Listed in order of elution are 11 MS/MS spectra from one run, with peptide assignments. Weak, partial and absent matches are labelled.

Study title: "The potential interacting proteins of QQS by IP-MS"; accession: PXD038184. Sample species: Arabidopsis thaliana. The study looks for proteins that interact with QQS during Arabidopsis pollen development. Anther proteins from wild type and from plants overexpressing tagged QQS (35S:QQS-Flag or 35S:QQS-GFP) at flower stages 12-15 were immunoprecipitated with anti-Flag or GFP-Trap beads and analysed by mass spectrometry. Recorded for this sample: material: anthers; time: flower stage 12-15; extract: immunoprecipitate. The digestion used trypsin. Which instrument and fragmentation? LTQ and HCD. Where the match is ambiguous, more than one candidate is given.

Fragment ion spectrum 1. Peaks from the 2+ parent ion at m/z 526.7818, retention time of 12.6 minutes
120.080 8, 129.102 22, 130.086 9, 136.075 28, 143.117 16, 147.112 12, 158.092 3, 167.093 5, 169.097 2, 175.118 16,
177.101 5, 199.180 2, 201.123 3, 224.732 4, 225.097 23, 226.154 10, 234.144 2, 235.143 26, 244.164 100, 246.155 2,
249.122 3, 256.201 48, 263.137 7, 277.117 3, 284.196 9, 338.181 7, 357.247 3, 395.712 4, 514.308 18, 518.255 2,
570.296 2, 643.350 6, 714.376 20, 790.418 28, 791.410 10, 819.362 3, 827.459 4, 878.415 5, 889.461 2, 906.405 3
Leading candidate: SHIPLEEAR selected as M+1 (70%); alternatively YVFEPNKR (15%)
Interpreted peaks, taking the likeliest candidate: 158.092 -> y1-NH3; 175.118 -> y1; 225.097 -> b2; 246.155 -> y2; 338.181 -> b3; 714.376 -> y6; 827.459 -> y7

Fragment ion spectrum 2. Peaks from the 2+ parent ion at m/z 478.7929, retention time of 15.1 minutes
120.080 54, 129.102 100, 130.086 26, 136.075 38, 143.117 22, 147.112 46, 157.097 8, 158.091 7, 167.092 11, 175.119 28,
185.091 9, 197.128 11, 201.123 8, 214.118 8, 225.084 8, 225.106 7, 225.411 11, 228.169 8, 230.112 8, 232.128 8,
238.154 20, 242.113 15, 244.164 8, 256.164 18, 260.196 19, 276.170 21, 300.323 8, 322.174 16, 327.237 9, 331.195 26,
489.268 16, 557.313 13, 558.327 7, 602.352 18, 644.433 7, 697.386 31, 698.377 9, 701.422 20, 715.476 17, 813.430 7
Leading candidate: [+27.9949]-KVVISAPSK (85%)
PTMs: formylation on the N-terminus; Calculated mass: 955.5702 Da; Order not fixed by the main ion series: S5-A6, P7-S8
Interpreted peaks: 129.102 -> a1; 130.086 -> y1-NH3; 147.112 -> y1; 157.097 -> b1; 185.091 -> internal PS; 201.123 -> internal IS; 228.169 -> a2; 238.154 -> b2-H2O; 256.164 -> b2; 327.237 -> a3; 331.195 -> y3; 489.268 -> y5; 602.352 -> y6; 701.422 -> y7

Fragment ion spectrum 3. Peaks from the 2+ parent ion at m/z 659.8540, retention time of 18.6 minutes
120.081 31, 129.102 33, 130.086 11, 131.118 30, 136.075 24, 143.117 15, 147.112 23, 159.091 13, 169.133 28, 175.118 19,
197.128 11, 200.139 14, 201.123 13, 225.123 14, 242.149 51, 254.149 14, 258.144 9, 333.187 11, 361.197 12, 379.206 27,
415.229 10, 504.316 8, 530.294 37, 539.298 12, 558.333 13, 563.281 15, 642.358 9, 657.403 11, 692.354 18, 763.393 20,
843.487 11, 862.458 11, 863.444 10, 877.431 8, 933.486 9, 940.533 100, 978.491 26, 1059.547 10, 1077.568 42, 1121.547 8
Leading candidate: IQVTNSIC[+71.0371]IEK (75%)
Interpreted peaks: 129.102 -> y1-H2O; 130.086 -> y1-NH3; 147.112 -> y1; 225.123 -> b2-NH3; 242.149 -> b2; 258.144 -> y2-H2O; 563.281 -> y4; 763.393 -> y6; 877.431 -> y7; 978.491 -> y8; 1059.547 -> y9-H2O; 1077.568 -> y9

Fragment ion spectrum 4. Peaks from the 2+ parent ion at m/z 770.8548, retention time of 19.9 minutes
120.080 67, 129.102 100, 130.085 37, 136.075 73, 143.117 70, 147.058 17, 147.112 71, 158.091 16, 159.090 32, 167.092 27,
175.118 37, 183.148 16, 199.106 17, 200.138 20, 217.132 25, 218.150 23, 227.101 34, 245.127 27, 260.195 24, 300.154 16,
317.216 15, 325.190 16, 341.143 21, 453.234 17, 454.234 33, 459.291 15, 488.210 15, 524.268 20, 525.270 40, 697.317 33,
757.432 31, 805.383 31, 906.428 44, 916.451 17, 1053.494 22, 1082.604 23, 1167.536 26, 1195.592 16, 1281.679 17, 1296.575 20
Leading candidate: FPENFTGC[+71.0371]QDLAK (70%)
Interpreted peaks: 120.080 -> F immonium; 129.102 -> y1-H2O; 130.085 -> y1-NH3; 147.112 -> y1; 200.138 -> y2-H2O; 217.132 -> a2; 218.150 -> y2; 245.127 -> b2; 300.154 -> internal DLA; 341.143 -> internal PEN; 488.210 -> b4; 697.317 -> y12²⁺; 805.383 -> y7; 906.428 -> y8; 1053.494 -> y9; 1167.536 -> y10; 1296.575 -> y11

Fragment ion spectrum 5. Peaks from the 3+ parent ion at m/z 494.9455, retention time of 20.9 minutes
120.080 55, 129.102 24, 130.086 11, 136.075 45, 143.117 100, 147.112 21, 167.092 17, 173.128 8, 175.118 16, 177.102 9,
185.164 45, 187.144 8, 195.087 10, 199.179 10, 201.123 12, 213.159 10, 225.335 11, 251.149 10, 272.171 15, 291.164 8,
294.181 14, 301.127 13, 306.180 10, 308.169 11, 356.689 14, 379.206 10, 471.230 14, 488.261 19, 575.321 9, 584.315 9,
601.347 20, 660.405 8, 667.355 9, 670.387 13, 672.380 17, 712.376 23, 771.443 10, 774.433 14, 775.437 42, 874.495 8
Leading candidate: [+57.0215]-LYHLQVALGHFK (50%); alternatively LYH[+57.0215]LQVALGHFK (20%)
Interpreted peaks, taking the likeliest candidate: 120.080 -> F immonium; 129.102 -> y1-H2O; 130.086 -> y1-NH3; 136.075 -> Y immonium; 143.117 -> a1; 147.112 -> y1; 167.092 -> internal GH-CO; 195.087 -> internal GH; 251.149 -> internal HL; 294.181 -> y2; 301.127 -> internal YH; 306.180 -> a2; 308.169 -> internal LGH; 356.689 -> b5²⁺; 379.206 -> internal HLQ; 471.230 -> b3; 488.261 -> y4; 575.321 -> y10²⁺; 584.315 -> b4; 601.347 -> y5; 672.380 -> y6; 712.376 -> b5; 771.443 -> y7

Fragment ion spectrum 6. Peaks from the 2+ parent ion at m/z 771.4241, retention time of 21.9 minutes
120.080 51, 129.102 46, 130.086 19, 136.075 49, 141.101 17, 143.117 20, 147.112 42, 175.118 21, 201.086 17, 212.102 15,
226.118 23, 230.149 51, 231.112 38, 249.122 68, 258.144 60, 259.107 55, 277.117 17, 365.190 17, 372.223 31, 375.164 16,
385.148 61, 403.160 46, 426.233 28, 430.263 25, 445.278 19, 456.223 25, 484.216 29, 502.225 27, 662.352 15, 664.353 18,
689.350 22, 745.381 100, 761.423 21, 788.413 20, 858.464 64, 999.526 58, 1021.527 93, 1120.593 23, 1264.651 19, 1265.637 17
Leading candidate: unknown

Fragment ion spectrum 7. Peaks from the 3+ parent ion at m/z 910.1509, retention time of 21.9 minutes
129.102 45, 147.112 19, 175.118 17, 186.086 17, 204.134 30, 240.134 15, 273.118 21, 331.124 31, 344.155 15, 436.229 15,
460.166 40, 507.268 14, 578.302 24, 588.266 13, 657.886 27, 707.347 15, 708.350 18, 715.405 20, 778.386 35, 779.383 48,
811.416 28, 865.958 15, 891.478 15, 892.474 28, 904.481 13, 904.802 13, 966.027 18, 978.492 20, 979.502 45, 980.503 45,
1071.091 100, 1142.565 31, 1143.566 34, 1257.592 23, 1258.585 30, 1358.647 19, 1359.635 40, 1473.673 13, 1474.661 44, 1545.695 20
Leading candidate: [+57.0215]-TGDEKPITVSVDDGIRPTTTLASLGK (30%); alternatively TGD[+57.0215]EKPITVSVDDGIRPTTTLASLGK (5%)
Interpreted peaks, taking the likeliest candidate: 129.102 -> y1-H2O; 147.112 -> y1; 204.134 -> y2; 331.124 -> b3; 460.166 -> b4; 588.266 -> b5; 657.886 -> y13²⁺; 715.405 -> y14²⁺; 865.958 -> y17²⁺; 904.481 -> prec-NH3³⁺; 966.027 -> y19²⁺; 980.503 -> b9-H2O; 1071.091 -> y21²⁺

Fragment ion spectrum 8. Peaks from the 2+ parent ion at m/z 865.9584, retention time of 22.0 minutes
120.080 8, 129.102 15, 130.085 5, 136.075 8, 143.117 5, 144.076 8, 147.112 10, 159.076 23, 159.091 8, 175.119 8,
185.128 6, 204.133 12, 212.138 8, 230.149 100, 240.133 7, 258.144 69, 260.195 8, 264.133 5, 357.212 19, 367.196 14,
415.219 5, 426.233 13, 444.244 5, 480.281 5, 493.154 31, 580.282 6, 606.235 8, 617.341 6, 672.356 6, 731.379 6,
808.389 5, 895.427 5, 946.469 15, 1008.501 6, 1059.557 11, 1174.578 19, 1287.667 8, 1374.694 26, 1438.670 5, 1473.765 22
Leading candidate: [+57.0215]-SIVSLDLSQNHIYGK (65%)
Interpreted peaks: 129.102 -> y1-H2O; 130.085 -> y1-NH3; 136.075 -> Y immonium; 147.112 -> y1; 204.133 -> y2; 230.149 -> a2; 240.133 -> b2-H2O; 258.144 -> b2; 357.212 -> b3; 367.196 -> y3; 415.219 -> internal VSLD; 426.233 -> b4-H2O; 444.244 -> b4; 480.281 -> y4; 617.341 -> y5; 672.356 -> b6; 731.379 -> y6; 946.469 -> y8; 1059.557 -> y9; 1174.578 -> y10; 1287.667 -> y11; 1374.694 -> y12; 1473.765 -> y13

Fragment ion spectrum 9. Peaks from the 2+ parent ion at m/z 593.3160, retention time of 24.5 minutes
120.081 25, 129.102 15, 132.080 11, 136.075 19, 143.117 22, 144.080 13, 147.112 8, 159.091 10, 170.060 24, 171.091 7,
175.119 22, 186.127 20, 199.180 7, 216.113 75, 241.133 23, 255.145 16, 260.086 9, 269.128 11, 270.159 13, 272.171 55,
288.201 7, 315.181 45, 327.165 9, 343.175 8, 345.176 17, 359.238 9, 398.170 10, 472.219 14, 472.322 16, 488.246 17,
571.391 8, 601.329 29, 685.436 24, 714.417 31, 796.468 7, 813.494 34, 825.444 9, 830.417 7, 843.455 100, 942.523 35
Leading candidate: [+57.0215]-WVEILSEPR (90%)
PTMs: carbamidomethylation on the N-terminus; Calculated mass: 1184.6190 Da; Order not fixed by the main ion series: S6-E7
Interpreted peaks: 159.091 -> W immonium; 175.119 -> y1; 216.113 -> a1; 255.145 -> y2-NH3; 272.171 -> y2; 315.181 -> a2; 343.175 -> b2; 472.219 -> b3; 488.246 -> y4; 601.329 -> y5; 714.417 -> y6; 825.444 -> y7-H2O; 843.455 -> y7; 942.523 -> y8

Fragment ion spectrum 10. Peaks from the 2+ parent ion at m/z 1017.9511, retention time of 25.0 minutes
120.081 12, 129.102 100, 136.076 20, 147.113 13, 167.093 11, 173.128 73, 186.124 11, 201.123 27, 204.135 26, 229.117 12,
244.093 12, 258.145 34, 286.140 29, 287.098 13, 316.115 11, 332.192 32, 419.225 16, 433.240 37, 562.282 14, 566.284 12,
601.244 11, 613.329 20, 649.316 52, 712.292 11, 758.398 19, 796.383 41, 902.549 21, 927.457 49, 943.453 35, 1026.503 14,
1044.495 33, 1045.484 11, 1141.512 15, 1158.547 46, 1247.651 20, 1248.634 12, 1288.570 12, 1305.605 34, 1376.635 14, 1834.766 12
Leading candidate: no confident match

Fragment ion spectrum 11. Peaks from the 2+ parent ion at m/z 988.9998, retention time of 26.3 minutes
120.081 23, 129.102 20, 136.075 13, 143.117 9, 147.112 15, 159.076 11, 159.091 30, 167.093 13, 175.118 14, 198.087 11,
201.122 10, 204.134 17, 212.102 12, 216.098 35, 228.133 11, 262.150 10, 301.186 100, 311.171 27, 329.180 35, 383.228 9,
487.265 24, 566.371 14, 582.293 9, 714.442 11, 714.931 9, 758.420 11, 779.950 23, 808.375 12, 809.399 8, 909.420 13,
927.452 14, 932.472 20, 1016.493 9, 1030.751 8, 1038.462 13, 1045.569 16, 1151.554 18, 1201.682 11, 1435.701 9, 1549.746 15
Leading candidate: QSLVNGGGIIETC[+71.0371]FWPGK (75%)
Interpreted peaks: 120.081 -> F immonium; 129.102 -> y1-H2O; 147.112 -> y1; 159.091 -> W immonium; 198.087 -> b2-H2O; 201.122 -> internal SL; 204.134 -> y2; 216.098 -> b2; 228.133 -> internal GGI; 301.186 -> y3; 311.171 -> b3-H2O; 329.180 -> b3; 487.265 -> y4; 582.293 -> b6-NH3; 808.375 -> y6; 909.420 -> y7; 1038.462 -> y8; 1151.554 -> y9; 1435.701 -> y13; 1549.746 -> y14